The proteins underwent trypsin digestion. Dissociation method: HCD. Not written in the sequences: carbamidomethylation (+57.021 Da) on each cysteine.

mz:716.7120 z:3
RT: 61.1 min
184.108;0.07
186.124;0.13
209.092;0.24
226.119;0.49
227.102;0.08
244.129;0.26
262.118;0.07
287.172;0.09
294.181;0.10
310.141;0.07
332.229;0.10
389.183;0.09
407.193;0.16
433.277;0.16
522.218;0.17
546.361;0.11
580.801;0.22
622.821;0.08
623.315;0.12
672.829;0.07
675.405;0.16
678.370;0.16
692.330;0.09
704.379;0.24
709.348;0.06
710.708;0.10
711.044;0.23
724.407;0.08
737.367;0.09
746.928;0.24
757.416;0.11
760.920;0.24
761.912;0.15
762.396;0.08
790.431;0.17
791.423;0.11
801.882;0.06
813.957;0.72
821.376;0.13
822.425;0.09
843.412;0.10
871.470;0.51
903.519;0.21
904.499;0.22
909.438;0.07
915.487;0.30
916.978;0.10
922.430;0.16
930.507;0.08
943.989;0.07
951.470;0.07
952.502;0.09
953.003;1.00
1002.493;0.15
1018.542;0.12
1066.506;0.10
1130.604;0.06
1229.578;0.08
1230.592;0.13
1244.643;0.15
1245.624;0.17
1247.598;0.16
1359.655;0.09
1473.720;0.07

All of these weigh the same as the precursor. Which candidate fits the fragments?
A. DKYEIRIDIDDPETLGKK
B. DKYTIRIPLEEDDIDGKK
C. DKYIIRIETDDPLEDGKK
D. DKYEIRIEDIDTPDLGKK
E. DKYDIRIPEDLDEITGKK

The peptide is DKYDIRIPEDLDEITGKK (E). b and y ions with a match: 11 for A, 5 for B, 6 for C, 5 for D and 22 for E.

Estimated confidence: 99%
Fragment annotation:
953.003	y16++
813.957	y14++
871.470	y15++
226.119	b2-H2O
244.129	b2
711.044	prec-NH3+++
904.499	b7
903.519	y8
522.218	b4
1245.624	b10
790.431	y7
407.193	b3
678.370	y17+++
675.405	y6
433.277	y4
1244.643	y11
186.124	int(GK)
623.315	b10++
1018.542	y9
546.361	y5
757.416	y13++
710.708	prec-H2O+++
332.229	y3
737.367	b12++
389.183	b3-H2O
287.172	int(TGK)
227.102	b2-NH3
622.821	y11++
1473.720	b12
943.989	y16-H2O++
801.882	b13++